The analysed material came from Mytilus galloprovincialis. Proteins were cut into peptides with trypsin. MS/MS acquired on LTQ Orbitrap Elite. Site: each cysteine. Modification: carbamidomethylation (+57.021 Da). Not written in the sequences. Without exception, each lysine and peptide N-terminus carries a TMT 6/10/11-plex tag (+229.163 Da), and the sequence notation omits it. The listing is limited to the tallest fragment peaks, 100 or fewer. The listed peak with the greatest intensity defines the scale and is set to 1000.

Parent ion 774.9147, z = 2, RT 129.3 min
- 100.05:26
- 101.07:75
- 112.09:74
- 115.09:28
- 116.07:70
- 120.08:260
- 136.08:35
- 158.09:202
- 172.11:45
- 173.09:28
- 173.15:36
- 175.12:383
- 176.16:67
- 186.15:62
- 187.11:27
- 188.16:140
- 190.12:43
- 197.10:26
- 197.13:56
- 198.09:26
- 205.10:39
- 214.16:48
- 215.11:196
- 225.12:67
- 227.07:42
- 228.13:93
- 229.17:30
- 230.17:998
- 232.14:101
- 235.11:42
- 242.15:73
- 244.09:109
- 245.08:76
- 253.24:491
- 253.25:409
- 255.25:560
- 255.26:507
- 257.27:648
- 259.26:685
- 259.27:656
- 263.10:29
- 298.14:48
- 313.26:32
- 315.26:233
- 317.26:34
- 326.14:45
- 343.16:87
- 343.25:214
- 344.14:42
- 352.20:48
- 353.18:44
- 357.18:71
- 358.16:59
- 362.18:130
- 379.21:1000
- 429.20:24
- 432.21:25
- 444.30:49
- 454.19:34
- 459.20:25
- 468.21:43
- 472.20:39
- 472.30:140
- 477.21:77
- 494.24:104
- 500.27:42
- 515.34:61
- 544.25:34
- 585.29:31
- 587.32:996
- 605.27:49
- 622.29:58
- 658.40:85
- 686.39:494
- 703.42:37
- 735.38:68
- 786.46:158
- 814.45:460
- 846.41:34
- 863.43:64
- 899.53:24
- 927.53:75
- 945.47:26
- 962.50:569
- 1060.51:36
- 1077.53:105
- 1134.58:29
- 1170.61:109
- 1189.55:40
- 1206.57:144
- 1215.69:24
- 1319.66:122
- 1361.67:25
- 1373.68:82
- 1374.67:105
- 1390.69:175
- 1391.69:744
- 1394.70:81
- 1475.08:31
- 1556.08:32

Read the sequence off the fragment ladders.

Neutral precursor mass: 1547.815 Da, from m/z 774.9147 at charge 2+.

Starting from water plus a proton (19.018), the y series reads from the C-terminus:
y1 175.12: +156.10 = R
y2 232.14: +57.02 = G
y3 379.21: +147.07 = F
y4 494.24: +115.03 = D
y5 622.29: +128.05 = Q
y6 735.38: +113.09 = L/I
y7 863.43: +128.05 = Q
y8 962.50: +99.07 = V
y9 1077.53: +115.03 = D
y10 1206.57: +129.04 = E
From: last y ion; to: whole peptide (MH+); difference: 342.25 = L/I with the terminal +229.16

b ladder, read from the N-terminal end, beginning with a proton (1.007):
b1 343.25: +342.24 = L/I with the terminal +229.16
b2 472.30: +129.05 = E
b3 587.32: +115.02 = D
b4 686.39: +99.07 = V
b5 814.45: +128.06 = Q
b6 927.53: +113.08 = L/I
b8 1170.61: +243.08 = a gap consistent with D + Q, or E + N
Step from the last b ion to MH+ less water: 360.20 = a stretch that the mass alone does not identify

So the match is IEDVQLQDFGR, and its mass works out to 1547.815 Da. These steps cannot tell L from I.

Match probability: 0.99
What each peak is: y3 = 379.21 | cleaved tag = 230.17 | b3 = 587.32 | y8 = 962.50 | b4 = 686.39 | b5 = 814.45 | y1 = 175.12 | imm. F = 120.08 | a1 = 315.26 | b1 = 343.25 | y1-NH3 = 158.09 | y2-NH3 = 215.11 | a5 = 786.46 | y10 = 1206.57 | b2 = 472.30 | y3-NH3 = 362.18 | b8 = 1170.61 | internal QD = 244.09 | y9 = 1077.53 | y4 = 494.24 | y2 = 232.14 | internal VQ = 228.13 | internal DVQ = 343.16 | a4 = 658.40 | y4-NH3 = 477.21 | internal ED = 245.08 | b6 = 927.53 | imm. Q = 101.07 | imm. R-NH3 = 112.09 | internal QL = 242.15 | internal LQD = 357.18 | y6 = 735.38 | y7 = 863.43 | y5 = 622.29 | y5-NH3 = 605.27 | a2 = 444.30 | internal QL-CO = 214.16 | internal EDV-H2O = 326.14 | internal ED-H2O = 227.07 | internal DF-CO = 235.11 | internal EDV = 344.14 | y10-NH3 = 1189.55 | internal FG = 205.10 | internal EDVQ = 472.20 | y9-NH3 = 1060.51 | y7-NH3 = 846.41 | internal DF = 263.10 | y8-NH3 = 945.47 | a6 = 899.53